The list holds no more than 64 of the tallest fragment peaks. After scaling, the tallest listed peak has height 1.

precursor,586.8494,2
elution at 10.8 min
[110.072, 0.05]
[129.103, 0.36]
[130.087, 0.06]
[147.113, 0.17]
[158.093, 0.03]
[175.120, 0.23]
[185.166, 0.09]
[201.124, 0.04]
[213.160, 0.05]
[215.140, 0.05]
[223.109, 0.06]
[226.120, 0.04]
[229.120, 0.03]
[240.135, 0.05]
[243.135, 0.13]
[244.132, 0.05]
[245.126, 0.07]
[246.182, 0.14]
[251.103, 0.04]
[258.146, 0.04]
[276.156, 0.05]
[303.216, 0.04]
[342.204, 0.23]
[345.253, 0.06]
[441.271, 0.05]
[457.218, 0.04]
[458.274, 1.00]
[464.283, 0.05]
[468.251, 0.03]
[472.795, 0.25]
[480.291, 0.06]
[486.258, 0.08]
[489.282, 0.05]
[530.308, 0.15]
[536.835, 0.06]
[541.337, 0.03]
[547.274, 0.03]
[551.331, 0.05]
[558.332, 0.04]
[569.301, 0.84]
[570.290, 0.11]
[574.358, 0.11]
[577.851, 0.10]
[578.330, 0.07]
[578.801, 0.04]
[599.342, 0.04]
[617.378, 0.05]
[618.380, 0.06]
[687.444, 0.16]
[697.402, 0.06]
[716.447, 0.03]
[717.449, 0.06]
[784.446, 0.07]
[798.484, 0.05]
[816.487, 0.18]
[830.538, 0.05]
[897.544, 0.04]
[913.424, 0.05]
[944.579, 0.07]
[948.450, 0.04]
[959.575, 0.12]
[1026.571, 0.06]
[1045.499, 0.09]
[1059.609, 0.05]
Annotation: 147.113 [y1], 276.156 [y2], 574.358 [y5], 687.444 [y6], 816.487 [y7], 944.579 [y8], 472.795 [y8++], 1059.609 [y9], 530.308 [y9++], 229.120 [b2], 486.258 [b4], 599.342 [b5], 897.544 [b8], 129.103 [y1-H2O], 130.087 [y1-NH3], 258.146 [y2-H2O], 464.283 [y8-NH3++], 468.251 [b4-H2O], 201.124 [a2], 577.851 [precursor-H2O++]
Sequences that fit:
1) LDKELGKIEK - 99%
Mods: none
Formula: C52H93N13O17
Theoretical neutral mass: 1171.6812 Da
Mass error: +2.6 ppm
Share of listed intensity explained: 31%
Protein match: Valine--tRNA ligase (valS, Q72E47)
Location: 822-831
Probably co-isolated: VIELVKGEKR, 2+, precursor 585.87. Ions: 175.120 [y1], 213.160 [b2], 303.216 [y2], 342.204 [b3], 489.282 [y4], 617.378 [y5], 716.447 [y6]

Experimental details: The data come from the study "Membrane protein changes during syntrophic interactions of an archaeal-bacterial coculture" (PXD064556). The study covers Nitratidesulfovibrio vulgaris str. Hildenborough and Methanococcus maripaludis S2. Recorded for this sample: material: whole cells; medium: CCMA medium, anaerobic, 37 °C; time: stationary phase. The enzyme used for digestion was trypsin. Spectra were recorded on Orbitrap Exploris 480 using HCD fragmentation.